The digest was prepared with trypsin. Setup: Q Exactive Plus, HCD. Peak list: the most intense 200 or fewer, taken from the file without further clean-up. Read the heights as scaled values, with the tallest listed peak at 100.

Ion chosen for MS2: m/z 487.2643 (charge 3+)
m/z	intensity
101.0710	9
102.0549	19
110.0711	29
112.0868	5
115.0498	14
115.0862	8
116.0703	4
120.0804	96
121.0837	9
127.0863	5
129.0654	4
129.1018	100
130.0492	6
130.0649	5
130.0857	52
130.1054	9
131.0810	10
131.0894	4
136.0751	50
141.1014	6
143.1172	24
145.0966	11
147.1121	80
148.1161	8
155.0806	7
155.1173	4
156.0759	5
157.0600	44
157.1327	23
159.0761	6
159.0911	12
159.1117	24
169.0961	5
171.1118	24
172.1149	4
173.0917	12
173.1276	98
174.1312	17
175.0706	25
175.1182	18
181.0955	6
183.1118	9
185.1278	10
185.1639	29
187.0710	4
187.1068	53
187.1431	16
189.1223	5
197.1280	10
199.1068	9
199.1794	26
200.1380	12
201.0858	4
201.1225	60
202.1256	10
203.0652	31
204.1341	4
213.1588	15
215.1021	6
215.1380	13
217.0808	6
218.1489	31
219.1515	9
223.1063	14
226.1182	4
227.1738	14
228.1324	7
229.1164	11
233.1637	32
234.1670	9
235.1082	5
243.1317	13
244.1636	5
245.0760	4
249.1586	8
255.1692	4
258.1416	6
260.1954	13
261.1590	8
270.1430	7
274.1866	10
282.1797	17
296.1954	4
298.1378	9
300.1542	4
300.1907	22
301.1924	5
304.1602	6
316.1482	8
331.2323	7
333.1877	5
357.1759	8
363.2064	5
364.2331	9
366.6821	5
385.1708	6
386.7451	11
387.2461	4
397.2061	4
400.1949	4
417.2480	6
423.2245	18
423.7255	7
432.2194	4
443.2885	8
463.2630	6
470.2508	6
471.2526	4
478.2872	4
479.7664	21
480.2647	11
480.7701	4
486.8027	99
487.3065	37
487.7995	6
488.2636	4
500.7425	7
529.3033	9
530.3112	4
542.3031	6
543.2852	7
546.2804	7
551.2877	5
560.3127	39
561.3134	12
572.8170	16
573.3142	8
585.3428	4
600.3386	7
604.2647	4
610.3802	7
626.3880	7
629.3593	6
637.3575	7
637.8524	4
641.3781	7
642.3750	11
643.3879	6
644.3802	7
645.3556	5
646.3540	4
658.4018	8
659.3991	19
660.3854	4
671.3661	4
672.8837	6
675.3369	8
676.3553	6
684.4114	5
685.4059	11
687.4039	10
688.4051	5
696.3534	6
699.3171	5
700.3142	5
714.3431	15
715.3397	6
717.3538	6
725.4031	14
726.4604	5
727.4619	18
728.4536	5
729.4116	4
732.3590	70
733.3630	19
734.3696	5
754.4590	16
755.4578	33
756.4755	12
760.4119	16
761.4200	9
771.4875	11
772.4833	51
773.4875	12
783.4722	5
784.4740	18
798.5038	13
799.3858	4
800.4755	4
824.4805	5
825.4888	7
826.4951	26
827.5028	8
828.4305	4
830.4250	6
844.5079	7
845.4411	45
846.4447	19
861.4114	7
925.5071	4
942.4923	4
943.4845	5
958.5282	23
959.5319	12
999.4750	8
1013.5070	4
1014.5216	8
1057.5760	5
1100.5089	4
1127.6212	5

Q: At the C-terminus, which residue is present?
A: The residue is lysine (K).

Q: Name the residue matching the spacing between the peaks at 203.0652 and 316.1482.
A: A difference of 113.0830 is observed; it matches leucine or isoleucine (L/I), residue mass 113.0841.

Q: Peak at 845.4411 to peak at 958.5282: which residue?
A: For a gap of 113.0871, the match is leucine or isoleucine (L/I), with residue mass 113.0841.

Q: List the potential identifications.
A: SDLSVLLGDQREK [99%]

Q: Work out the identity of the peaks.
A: 129.1018 = y1-H2O | 147.1121 = y1 | 732.3590 = y6 | 130.0857 = y1-NH3 | 845.4411 = y7 | 560.3127 = y4 | 203.0652 = b2 | 175.0706 = a2 | 958.5282 = y8 | 300.1907 = LSV internal | 479.7664 = y8++ | 102.0549 = E immonium | 733.3630 = y6 13C | 846.4447 = y7 13C | 423.2245 = y7++ | 282.1797 = LSV-H2O internal | 572.8170 = y10++ | 714.3431 = y6-H2O | 561.3134 = y4 13C | 959.5319 = y8 13C | 480.2647 = y8++ 13C | 101.0710 = Q immonium | 298.1378 = b3-H2O | 529.3033 = y9++ | 675.3369 = y5 | 148.1161 = y1 13C | 573.3142 = y10++ 13C | 316.1482 = b3 | 423.7255 = y7++ 13C | 543.2852 = y4-NH3 | 542.3031 = y4-H2O | 629.3593 = y11++ | 258.1416 = y2-H2O | 385.1708 = b4-H2O | 112.0868 = R-NH3 immonium | 301.1924 = LSV internal 13C | 366.6821 = y6++ | 130.0649 = y2-NH3++ | 734.3696 = y6 13C2 | 400.1949 = DQR internal | 131.0894 = y1-NH3 13C | 480.7701 = y8++ 13C2

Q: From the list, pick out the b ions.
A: b2 and b3.

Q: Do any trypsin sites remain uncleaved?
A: Yes, 1: after R11.

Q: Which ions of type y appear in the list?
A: y1, y4, y5, y6, y7, y8, y9, y10 and y11.